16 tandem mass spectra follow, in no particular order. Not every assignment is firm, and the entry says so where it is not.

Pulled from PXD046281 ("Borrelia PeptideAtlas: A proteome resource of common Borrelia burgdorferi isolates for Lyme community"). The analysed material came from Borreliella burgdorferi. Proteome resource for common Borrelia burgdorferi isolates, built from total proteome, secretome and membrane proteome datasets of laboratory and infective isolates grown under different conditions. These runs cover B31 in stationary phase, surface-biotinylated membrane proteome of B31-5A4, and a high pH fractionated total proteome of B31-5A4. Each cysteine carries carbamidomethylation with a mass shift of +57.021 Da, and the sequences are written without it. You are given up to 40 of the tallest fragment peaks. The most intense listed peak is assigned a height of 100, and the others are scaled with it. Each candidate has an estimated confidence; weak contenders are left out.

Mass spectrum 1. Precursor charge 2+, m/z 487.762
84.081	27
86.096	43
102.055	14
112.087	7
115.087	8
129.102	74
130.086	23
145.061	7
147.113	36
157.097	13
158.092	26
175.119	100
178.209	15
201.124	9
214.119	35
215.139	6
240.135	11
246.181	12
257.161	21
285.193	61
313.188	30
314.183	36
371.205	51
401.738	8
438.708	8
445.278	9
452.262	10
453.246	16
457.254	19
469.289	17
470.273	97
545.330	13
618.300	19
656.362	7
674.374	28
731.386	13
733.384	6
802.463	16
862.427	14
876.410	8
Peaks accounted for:
y1-H2O 129.10
imm L/I 86.10
y1 147.11
y6 674.37
imm K-NH3 84.08
y1-NH3 130.09
y7 802.46
imm E 102.06
y5 545.33
y2 246.18
y7^2 401.74
y6-H2O 656.36
Best hit: [Acetyl]-EKEADLVK with an M+1 precursor
Confidence: highly likely, 90%
Theoretical neutral mass: 972.5128 Da
Matched intensity: 31%

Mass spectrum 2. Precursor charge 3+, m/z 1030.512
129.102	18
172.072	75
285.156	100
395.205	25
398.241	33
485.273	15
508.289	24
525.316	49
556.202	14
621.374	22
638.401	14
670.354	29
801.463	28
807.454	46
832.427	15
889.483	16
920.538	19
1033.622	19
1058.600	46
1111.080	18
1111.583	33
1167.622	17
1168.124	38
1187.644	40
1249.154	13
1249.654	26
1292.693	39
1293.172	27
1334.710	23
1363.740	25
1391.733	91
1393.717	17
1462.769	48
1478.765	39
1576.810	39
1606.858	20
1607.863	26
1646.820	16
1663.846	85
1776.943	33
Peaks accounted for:
y6 807.45
y13 1478.77
y11 1292.69
y21^2 isotope 1168.12
y20^2 isotope 1111.58
y22^2 isotope 1249.65
y14 isotope 1607.86
y12 1363.74
y3 395.21
y4 508.29
y5 621.37
y14 1606.86
y7 920.54
y8 1033.62
y20^2 1111.08
y21^2 1167.62
y22^2 1249.15
Best hit: ESSSNSYLSDLEGLKDAGSDLIWLIGYR with an M+1 precursor
Confidence: highly likely, 85%
Theoretical neutral mass: 3087.5037 Da
Matched intensity: 34%

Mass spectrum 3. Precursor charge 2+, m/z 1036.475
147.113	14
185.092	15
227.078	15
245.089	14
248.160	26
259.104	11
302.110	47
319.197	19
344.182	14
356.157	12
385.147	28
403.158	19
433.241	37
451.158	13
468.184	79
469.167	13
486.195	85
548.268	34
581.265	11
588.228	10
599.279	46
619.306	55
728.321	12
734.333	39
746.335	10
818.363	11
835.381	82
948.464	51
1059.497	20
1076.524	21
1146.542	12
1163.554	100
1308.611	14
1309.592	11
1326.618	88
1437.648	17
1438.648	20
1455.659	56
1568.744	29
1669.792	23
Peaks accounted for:
y11 1163.55
y12 1326.62
y8 835.38
y13 1455.66
y6 619.31
y9 948.46
y7 734.33
y4 433.24
y5 548.27
y14 1568.74
y2 248.16
y15 1669.79
y10 1076.52
y13-NH3 1438.65
y10-NH3 1059.50
y3 319.20
y13-H2O 1437.65
y1 147.11
y12-H2O 1308.61
internal TLE 344.18
y12-NH3 1309.59
Best hit: [Acetyl]-SN[Deamidated]GTTLEYSQITDADNATK
Confidence: highly likely, 90%
Theoretical neutral mass: 2070.9229 Da
Matched intensity: 62%

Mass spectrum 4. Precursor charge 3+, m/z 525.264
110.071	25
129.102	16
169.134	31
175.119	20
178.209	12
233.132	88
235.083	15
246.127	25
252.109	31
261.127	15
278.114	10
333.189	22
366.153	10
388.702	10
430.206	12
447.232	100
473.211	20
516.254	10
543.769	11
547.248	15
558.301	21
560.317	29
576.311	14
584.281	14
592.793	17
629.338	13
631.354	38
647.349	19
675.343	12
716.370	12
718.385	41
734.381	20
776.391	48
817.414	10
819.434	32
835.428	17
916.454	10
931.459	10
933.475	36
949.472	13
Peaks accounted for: nothing assigned
Best hit: not identified

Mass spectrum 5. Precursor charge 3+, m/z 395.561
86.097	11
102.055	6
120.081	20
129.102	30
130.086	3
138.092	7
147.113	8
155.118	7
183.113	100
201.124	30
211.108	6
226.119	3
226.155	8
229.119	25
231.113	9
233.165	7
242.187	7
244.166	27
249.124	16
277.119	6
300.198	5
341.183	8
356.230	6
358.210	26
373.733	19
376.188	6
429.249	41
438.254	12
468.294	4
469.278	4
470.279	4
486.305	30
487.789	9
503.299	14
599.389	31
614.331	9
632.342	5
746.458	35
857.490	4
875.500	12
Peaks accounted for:
a2 183.11
y7-H2O^2 429.25
y6 746.46
y5 599.39
y4 486.31
internal VE-CO 201.12
y1-H2O 129.10
y2 244.17
y3 358.21
internal VE 229.12
imm F 120.08
y6^2 373.73
internal EF-CO 249.12
internal FLKN 503.30
y7 875.50
y7^2 438.25
imm L/I 86.10
y8^2 487.79
y2-H2O 226.16
y1 147.11
y3-NH3 341.18
internal LK 242.19
internal LKN 356.23
imm E 102.06
internal EF 277.12
b2 211.11
internal VEF 376.19
y5^2 300.20
y4-H2O 468.29
y7-H2O 857.49
y4-NH3 469.28
y1-NH3 130.09
Best hit: [Glu->pyro-Glu]-EVVEFLKNPK
Confidence: almost certain, 99%
Theoretical neutral mass: 1183.6601 Da
Matched intensity: 92%

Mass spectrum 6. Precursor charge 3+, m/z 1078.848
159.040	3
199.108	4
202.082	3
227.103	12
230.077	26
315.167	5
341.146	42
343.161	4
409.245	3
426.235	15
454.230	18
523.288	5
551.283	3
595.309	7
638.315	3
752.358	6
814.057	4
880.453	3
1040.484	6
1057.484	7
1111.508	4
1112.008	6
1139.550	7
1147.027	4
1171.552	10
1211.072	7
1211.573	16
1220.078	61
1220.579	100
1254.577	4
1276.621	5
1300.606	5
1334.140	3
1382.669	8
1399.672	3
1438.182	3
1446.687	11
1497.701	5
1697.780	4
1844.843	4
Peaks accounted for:
y21^2 isotope 1220.58
y21^2 1220.08
internal PEN 341.15
internal IPEN 454.23
y21-NH3^2 1211.57
y25^2 1446.69
y20^2 1171.55
y11 1382.67
y18-H2O^2 1057.48
internal PPLTAD 595.31
y21-H2O^2 1211.07
y9 1139.55
y8 1040.48
y6 752.36
y12 1497.70
y22^2 1276.62
y15 1844.84
y10 1254.58
y14 1697.78
y5 638.32
internal PENLP 551.28
y25-NH3^2 1438.18
internal PPLT 409.25
y7 880.45
Best hit: [Acetyl]-DAIPENLPPLTADFAEDKDVCKNYQEAK with an M+1 precursor
Confidence: highly likely, 95%
Other possibilities: [Acetyl]-DAIPEN[Deamidated]LPPLTADFAEDKDVCKNYQEAK, less likely, 5%
A deamidated peptide is hard to tell from a heavier isotope of the unmodified one.
Theoretical neutral mass: 3232.5234 Da
Matched intensity: 76%

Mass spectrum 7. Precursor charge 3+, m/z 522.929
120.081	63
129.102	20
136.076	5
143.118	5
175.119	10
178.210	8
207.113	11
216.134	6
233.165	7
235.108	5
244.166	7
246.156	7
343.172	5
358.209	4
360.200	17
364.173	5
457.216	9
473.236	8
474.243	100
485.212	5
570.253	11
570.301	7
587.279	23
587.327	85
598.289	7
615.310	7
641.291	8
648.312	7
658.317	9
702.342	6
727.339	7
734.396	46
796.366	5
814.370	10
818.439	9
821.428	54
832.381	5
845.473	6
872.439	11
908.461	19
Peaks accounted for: nothing assigned
Best hit: unassigned

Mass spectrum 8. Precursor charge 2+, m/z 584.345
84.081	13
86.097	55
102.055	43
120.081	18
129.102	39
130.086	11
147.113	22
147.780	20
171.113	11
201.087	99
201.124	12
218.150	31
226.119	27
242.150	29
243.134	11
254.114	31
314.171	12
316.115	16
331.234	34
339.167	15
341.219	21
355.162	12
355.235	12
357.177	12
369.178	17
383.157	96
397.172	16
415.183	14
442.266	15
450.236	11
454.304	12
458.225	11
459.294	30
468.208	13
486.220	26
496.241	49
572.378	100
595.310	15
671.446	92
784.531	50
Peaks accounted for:
y5 572.38
internal AE 201.09
b4 383.16
y6 671.45
imm L/I 86.10
y7 784.53
b5 496.24
imm E 102.06
y1-H2O 129.10
y3 331.23
b3 254.11
y2 218.15
y4 459.29
internal LQ 242.15
a3 226.12
y1 147.11
internal VLQ 341.22
b6 595.31
y4-NH3 442.27
imm K-NH3 84.08
a4 355.16
internal LVLQ 454.30
y2-NH3 201.12
internal AEL 314.17
internal LQI 355.24
y1-NH3 130.09
internal EL 243.13
Best hit: [Glu->pyro-Glu]-EAAELVLQIAK with an M+1 precursor
Confidence: almost certain, 99%
Theoretical neutral mass: 1165.6707 Da
Matched intensity: 83%

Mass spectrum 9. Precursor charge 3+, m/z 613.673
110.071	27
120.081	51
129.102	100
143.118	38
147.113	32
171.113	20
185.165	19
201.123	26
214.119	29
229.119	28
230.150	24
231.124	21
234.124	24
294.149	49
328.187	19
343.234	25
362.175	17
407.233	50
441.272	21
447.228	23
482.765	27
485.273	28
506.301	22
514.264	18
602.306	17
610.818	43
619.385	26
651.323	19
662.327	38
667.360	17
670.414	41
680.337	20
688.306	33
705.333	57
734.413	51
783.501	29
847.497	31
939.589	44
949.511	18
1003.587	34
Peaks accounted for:
y1-H2O 129.10
y6 734.41
y3 407.23
y2 294.15
y9-CH4SO 939.59
y6-CH4SO 670.41
y9 1003.59
y1 147.11
y7 847.50
y7-CH4SO 783.50
imm H 110.07
y5 619.39
y3-CH4SO 343.23
y2-CH4SO 230.15
y4 506.30
internal VIDL 441.27
internal VID 328.19
Best hit: [Acetyl]-GLEDKHIGVIDLVLM[Oxidation]K with an M+1 precursor
Confidence: almost certain, 99%
Theoretical neutral mass: 1837.0019 Da
Matched intensity: 50%

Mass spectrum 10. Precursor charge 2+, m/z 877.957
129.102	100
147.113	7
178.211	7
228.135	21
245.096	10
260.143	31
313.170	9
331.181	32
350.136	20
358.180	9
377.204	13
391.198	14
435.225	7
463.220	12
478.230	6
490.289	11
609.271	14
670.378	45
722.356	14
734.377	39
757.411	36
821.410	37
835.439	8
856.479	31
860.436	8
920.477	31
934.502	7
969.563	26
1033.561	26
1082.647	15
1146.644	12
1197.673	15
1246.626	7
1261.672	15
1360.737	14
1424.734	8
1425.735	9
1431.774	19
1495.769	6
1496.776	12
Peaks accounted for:
y1-H2O 129.10
y6-CH4SO 670.38
y6 734.38
y7 821.41
y7-CH4SO 757.41
b3 331.18
y8 920.48
b2 260.14
y8-CH4SO 856.48
y9-CH4SO 969.56
y9 1033.56
internal AYD 350.14
y13-CH4SO 1431.77
y11-CH4SO 1197.67
y10-CH4SO 1082.65
y11 1261.67
b5 609.27
b6 722.36
y12-CH4SO 1360.74
y3 377.20
internal AYDI 463.22
y10 1146.64
y4 490.29
internal PM[Oxidation] 245.10
internal PM[Oxidation]L 358.18
b3-H2O 313.17
y12 isotope 1425.74
b7 835.44
y12 1424.73
y1 147.11
b8 934.50
internal KAYD 478.23
y13 1495.77
Best hit: MKAYDIIVSPM[Oxidation]LTEK
Confidence: almost certain, 99%
Theoretical neutral mass: 1753.8994 Da
Matched intensity: 90%

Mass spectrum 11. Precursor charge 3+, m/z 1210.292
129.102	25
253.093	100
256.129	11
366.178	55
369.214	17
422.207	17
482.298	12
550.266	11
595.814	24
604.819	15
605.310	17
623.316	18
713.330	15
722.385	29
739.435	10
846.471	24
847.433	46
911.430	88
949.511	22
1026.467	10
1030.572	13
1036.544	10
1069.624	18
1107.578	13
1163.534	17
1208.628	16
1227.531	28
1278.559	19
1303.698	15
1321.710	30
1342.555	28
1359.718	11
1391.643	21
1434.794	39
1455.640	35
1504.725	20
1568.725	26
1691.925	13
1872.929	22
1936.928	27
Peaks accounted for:
b2 253.09
y7 911.43
b3 366.18
y7-CH4SO 847.43
b13 1434.79
y12 1455.64
b12 1321.71
b6 722.39
y11 1342.56
y10 1227.53
y17 1936.93
y13 1568.73
y1-H2O 129.10
b15^2 846.47
b11-H2O^2 595.81
b8 949.51
y17-CH4SO 1872.93
y12-CH4SO 1391.64
y13-CH4SO 1504.73
y11-CH4SO 1278.56
b5 623.32
internal PSAI 369.21
y10-CH4SO 1163.53
y3 422.21
b5-H2O 605.31
b11 1208.63
b12-H2O 1303.70
y5 713.33
b11^2 604.82
b10 1107.58
b19^2 1030.57
b15 1691.93
internal PSAII 482.30
internal PSA 256.13
y4 550.27
b9 1036.54
Best hit: DHIKEVNLSATLIKEPSAIIIDSNDPTYQM[Oxidation]QK with an M+1 precursor
Confidence: almost certain, 99%
Theoretical neutral mass: 3626.8502 Da
Matched intensity: 95%

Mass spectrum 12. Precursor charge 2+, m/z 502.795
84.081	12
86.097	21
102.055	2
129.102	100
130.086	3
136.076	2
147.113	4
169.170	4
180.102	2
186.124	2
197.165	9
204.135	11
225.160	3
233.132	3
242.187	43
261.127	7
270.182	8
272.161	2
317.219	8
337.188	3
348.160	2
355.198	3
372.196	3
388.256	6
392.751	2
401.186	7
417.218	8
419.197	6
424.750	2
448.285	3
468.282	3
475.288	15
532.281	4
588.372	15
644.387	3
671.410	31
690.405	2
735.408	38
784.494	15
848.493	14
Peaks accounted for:
y1-H2O 129.10
y7 735.41
y7-CH4SO 671.41
imm L/I 86.10
y8-CH4SO 784.49
y6 588.37
y8 848.49
imm K-NH3 84.08
y2 204.14
y3 317.22
y4 388.26
internal M[Oxidation]VTA 419.20
y1 147.11
y1-NH3 130.09
internal M[Oxidation]VT 348.16
y2-H2O 186.12
internal VTA 272.16
y8-CH4SO^2 392.75
y8^2 424.75
Best hit: [Acetyl]-ILM[Oxidation]VTAIGK with an M+1 precursor
Confidence: highly likely, 90%
Theoretical neutral mass: 1002.5784 Da
Matched intensity: 68%

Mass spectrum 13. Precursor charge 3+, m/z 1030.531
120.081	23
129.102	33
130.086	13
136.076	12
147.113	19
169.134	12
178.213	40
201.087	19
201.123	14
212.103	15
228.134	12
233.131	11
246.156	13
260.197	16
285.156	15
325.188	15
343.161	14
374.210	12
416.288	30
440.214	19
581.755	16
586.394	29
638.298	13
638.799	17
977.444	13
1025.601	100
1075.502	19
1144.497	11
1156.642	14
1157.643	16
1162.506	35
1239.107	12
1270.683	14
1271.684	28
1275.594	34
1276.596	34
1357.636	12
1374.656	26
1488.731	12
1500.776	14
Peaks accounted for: nothing assigned
Best hit: not identified

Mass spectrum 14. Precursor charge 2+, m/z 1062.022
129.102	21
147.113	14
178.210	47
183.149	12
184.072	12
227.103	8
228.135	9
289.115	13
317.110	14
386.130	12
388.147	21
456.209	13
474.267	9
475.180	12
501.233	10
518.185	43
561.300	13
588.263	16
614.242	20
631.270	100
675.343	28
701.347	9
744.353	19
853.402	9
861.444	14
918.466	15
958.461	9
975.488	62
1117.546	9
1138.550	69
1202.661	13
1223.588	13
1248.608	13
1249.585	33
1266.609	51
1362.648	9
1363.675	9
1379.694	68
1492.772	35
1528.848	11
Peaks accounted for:
y11 1138.55
y13 1379.69
y10 975.49
y12 1266.61
y14 1492.77
y12-NH3 1249.59
y6 675.34
y1-H2O 129.10
y9 918.47
y1 147.11
y8 861.44
y12-H2O 1248.61
y5 561.30
y10-NH3 958.46
y4 474.27
Best hit: [Acetyl]-SASDN[Deamidated]IIIQYGGSVNSNNVK
Confidence: almost certain, 99%
Theoretical neutral mass: 2122.0178 Da
Matched intensity: 49%

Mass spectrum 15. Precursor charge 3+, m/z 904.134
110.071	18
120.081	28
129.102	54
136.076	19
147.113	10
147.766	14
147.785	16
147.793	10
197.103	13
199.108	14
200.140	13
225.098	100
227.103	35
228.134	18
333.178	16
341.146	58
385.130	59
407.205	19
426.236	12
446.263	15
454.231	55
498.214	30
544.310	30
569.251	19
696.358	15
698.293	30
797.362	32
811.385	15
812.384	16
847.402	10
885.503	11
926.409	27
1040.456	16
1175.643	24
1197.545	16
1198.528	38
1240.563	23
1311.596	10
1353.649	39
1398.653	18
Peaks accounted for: nothing assigned
Best hit: unknown

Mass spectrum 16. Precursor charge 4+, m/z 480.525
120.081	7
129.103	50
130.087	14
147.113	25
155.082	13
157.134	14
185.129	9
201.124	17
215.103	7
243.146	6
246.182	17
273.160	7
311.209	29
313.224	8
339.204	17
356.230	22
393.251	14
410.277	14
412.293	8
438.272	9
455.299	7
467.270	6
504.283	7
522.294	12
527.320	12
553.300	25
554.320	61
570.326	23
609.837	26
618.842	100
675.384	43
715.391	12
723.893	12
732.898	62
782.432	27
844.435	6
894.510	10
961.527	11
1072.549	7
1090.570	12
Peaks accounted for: nothing assigned
Best hit: none found